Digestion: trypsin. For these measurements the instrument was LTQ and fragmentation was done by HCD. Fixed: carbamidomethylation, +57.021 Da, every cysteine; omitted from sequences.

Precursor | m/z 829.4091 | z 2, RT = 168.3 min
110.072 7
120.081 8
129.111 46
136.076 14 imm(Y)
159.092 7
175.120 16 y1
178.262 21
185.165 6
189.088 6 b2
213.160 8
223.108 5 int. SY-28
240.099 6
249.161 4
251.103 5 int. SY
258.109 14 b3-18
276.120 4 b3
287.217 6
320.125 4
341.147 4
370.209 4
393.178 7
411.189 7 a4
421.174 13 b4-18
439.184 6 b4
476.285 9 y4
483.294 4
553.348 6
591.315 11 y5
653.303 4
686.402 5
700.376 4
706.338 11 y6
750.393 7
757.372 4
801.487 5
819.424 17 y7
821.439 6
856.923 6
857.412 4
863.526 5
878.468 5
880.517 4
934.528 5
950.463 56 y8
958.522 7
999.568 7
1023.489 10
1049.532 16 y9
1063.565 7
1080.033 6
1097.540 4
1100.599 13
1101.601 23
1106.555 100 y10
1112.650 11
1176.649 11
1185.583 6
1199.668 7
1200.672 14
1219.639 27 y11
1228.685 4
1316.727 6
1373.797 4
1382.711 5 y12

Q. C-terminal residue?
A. R, arginine.

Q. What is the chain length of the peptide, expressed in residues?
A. Its length is 15 residues.

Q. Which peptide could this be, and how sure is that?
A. TSSYIGVMIDDLTSR, confident, 99%